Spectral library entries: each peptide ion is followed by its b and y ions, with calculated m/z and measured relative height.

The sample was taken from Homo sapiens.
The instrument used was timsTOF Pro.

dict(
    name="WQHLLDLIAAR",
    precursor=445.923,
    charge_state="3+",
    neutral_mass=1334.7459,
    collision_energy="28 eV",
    data={
    452.204: (100, "b3"),
    771.472: (60, "y7"),
    430.277: (49, "y4"),
    658.388: (47, "y6"),
    317.193: (43, "y3"),
    565.288: (40, "b4"),
    543.361: (35, "y5"),
    793.399: (29, "b6"),
    906.483: (25, "b7"),
    884.556: (24, "y8"),
    1021.615: (24, "y9")
}
)

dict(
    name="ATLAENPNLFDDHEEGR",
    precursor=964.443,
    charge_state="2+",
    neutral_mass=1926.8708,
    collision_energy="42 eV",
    data={
    361.183: (100, "y3"),
    490.226: (82, "y4"),
    357.213: (45, "b4"),
    1328.587: (42, "y11"),
    1004.407: (38, "y8"),
    857.338: (35, "y7"),
    600.299: (32, "b6"),
    742.311: (19, "y6")
}
)

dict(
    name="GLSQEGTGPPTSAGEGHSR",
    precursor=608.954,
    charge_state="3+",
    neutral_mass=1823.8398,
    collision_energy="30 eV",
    data={
    655.808: (100, "y14++"),
    901.412: (71, "y9"),
    784.358: (67, "y16++"),
    627.297: (66, "y13++"),
    499.736: (62, "y10++"),
    585.274: (62, "y5"),
    713.333: (57, "y7"),
    548.263: (56, "y11++"),
    386.203: (55, "b4"),
    720.329: (51, "y15++"),
    730.337: (51, "b8"),
    576.773: (48, "y12++"),
    456.231: (46, "y4"),
    673.315: (43, "b7"),
    642.295: (43, "y6"),
    827.874: (43, "y17++"),
    884.416: (42, "y18++"),
    1095.518: (38, "y11"),
    800.365: (37, "y8"),
    515.246: (36, "b5"),
    572.267: (36, "b6"),
    998.465: (32, "y10"),
    399.210: (6, "y3")
}
)

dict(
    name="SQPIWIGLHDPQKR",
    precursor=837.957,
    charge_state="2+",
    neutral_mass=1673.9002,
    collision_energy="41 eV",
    data={
    528.325: (100, "y4"),
    216.098: (59, "b2"),
    426.235: (55, "b4"),
    950.517: (55, "y8"),
    643.352: (42, "y5"),
    1147.589: (41, "b10"),
    612.314: (37, "b5"),
    1249.680: (37, "y10"),
    780.411: (36, "y6"),
    895.504: (36, "b8"),
    893.495: (36, "y7"),
    725.398: (30, "b6"),
    782.420: (29, "b7"),
    1063.601: (27, "y9")
}
)

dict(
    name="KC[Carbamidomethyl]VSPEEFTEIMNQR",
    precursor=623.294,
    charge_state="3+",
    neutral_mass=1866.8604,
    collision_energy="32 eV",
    data={
    548.261: (100, "y4"),
    604.269: (63, "b10++"),
    701.329: (60, "b6"),
    661.345: (54, "y5"),
    475.233: (53, "b4"),
    790.388: (53, "y6"),
    417.220: (47, "y3"),
    891.435: (44, "y7"),
    388.201: (41, "b3"),
    1038.504: (34, "y8"),
    790.375: (33, "y13++"),
    977.440: (26, "b8"),
    1207.530: (24, "b10"),
    830.371: (14, "b7"),
    870.390: (11, "y14++"),
    572.286: (6, "b5")
}
)

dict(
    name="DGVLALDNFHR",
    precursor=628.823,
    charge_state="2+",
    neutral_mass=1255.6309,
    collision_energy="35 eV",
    data={
    456.245: (100, "b5"),
    985.521: (64, "y8"),
    801.400: (61, "y6"),
    688.316: (52, "y5"),
    272.124: (47, "b3"),
    385.208: (45, "b4"),
    312.178: (40, "y2"),
    573.289: (40, "y4"),
    872.437: (33, "y7")
}
)

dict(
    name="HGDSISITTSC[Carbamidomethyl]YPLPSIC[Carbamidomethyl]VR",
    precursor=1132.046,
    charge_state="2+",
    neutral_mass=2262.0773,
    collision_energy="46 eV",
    data={
    310.115: (100, "b3"),
    597.263: (43, "b6"),
    811.394: (42, "b8"),
    510.231: (35, "b5"),
    1351.650: (30, "y11"),
    710.347: (30, "b7"),
    731.387: (29, "y6"),
    941.524: (13, "y8")
}
)

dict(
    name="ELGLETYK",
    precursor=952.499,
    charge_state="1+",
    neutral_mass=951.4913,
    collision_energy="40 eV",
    data={
    710.372: (100, "y6"),
    540.266: (62, "y4"),
    542.282: (61, "b5"),
    643.330: (33, "b6"),
    413.239: (27, "b4")
}
)